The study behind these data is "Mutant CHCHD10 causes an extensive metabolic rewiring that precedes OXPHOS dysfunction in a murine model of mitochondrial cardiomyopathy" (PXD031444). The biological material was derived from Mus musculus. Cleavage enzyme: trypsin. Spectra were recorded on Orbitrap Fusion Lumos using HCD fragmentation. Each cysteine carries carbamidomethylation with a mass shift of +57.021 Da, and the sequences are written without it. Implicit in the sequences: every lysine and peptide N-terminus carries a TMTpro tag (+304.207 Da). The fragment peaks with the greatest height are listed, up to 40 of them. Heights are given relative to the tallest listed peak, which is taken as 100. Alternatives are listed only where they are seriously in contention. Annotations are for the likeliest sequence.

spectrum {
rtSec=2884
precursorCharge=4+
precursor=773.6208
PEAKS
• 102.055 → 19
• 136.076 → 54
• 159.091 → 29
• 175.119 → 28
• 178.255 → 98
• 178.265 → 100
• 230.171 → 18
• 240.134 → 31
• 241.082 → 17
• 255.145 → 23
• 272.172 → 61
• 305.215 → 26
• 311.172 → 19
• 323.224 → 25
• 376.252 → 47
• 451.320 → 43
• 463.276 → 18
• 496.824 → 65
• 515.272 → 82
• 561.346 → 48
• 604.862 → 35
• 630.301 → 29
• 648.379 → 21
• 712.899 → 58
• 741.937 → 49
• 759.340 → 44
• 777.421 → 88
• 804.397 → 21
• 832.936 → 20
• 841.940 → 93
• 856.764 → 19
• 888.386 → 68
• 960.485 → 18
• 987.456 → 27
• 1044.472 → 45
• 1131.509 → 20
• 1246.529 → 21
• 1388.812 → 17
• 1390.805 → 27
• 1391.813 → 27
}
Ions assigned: y1 at 175.119, y2 at 272.172, y4 at 515.272, y5 at 630.301, y6 at 759.340, y7 at 888.386, y8 at 987.456, y9 at 1044.472, y10 at 1131.509, y11 at 1246.529, b1 at 376.252, b4++ at 496.824, b5++ at 561.346, b6++ at 604.862, b7++ at 648.379, b8++ at 712.899, b9++ at 777.421, b10++ at 841.940, y2-NH3 at 255.145, b10-H2O++ at 832.936, imm. E at 102.055, imm. Y at 136.076, imm. W at 159.091, cleaved tag at 305.215
Putative peptide: APSKESSEEEYDSGVEEDGWPR
Assignment confidence: very strong
Formula: C120[13C]14H201N29[15N]4O50 | Bond coverage: 18 of 21 | From protein: ATP-dependent clpX-like chaperone, mitochondrial (Clpx, Q9JHS4) | Protein positions: 606-627 | Measured neutral mass: 3090.454 Da